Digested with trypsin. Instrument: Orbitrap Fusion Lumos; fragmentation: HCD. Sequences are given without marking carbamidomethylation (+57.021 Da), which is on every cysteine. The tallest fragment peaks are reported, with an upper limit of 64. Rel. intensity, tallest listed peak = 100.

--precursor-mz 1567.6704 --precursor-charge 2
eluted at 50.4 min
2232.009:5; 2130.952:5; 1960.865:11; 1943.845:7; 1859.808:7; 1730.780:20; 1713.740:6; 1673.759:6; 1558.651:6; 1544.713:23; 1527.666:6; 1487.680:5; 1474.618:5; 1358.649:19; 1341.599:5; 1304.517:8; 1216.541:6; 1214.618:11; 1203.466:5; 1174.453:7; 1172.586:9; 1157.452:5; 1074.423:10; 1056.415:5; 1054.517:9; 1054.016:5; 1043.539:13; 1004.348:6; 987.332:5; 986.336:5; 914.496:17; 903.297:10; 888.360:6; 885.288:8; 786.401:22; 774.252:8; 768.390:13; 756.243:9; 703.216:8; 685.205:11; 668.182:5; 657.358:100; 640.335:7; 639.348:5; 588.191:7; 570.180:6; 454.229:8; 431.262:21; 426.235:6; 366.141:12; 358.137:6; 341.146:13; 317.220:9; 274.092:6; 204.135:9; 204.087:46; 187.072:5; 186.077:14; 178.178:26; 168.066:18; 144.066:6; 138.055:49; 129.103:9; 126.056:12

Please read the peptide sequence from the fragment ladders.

Precursor: m/z 1567.6704; charge: 2+; neutral mass: 3133.326 Da.

The y series is read from the C-terminus and starts from water plus a proton (19.018):
y2 204.135: +185.117 = a gap (could be G + K, in either order)
y3 317.220: +113.085 = L/I
y4 431.262: +114.042 = N
y6 657.358: +226.096 = a gap (could be E + P, in either order)
y7 786.401: +129.043 = E
y8 914.496: +128.095 = K
y9 1043.539: +129.043 = E
y10 1172.586: +129.047 = E
y? 1358.649: +186.063 = a gap (could be W, or A + D, or E + G, in either order)
y? 1487.680: +129.031 = E
y? 1544.713: +57.033 = G
y? 1673.759: +129.046 = E
y? 1730.780: +57.021 = G
y? 1859.808: +129.028 = E
y? 1960.865: +101.057 = T
y? 2232.009: +271.144 = a gap (could be D + R, in either order)
Taking the last y ion from MH+ leaves 902.32 = a gap, left open

b series, N-terminal residue first, counted from a proton (1.007):
b? 358.137: +357.130 = a gap, left open
b? 588.191: +230.054 = a gap consistent with D + D
b? 703.216: +115.025 = D
b? 774.252: +71.036 = A
b? 903.297: +129.045 = E
b? 1004.348: +101.051 = T
b? 1174.453: +170.105 = a gap (could be A + V, or G + L/I, in either order)

Combined: {357.130}{230.054}DAET{170.105}TEGEGE{186.063}EEKE{226.096}NL{185.117}. These steps give only the mass of each gap. I and L are not distinguished.

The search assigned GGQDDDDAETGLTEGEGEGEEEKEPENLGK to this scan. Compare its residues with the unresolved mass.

GGQD accounts for the 357.130 gap (calc. 357.128).
DD accounts for the 230.054 gap (calc. 230.054).
GL accounts for the 170.105 gap (calc. 170.106).
GE accounts for the 186.063 gap (calc. 186.064).
PE accounts for the 226.096 gap (calc. 226.095).
GK accounts for the 185.117 gap (calc. 185.116).
Total: 3133.297 Da calculated, 3133.326 Da from the precursor.

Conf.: 99%
Fragment assignments: 129.103 y1-H2O, 187.072 int(DA), 204.135 y2, 317.220 y3, 341.146 int(PEN), 358.137 b4, 431.262 y4, 454.229 int(PENL), 570.180 b6-H2O, 588.191 b6, 639.348 y6-H2O, 640.335 y6-NH3, 657.358 y6, 685.205 b7-H2O, 703.216 b7, 756.243 b8-H2O, 768.390 y7-H2O, 774.252 b8, 786.401 y7, 885.288 b9-H2O, 903.297 b9, 914.496 y8, 986.336 b10-H2O, 987.332 b10-H2O isotope, 1004.348 b10, 1043.539 y9, 1172.586 y10, 1174.453 b12, 1358.649 y12, 1487.680 y13, 1544.713 y14, 1558.651 prec-H2O 2+, 1673.759 y15, 1713.740 y16-NH3, 1730.780 y16, 1859.808 y17, 1943.845 y18-NH3, 1960.865 y18, 2232.009 y21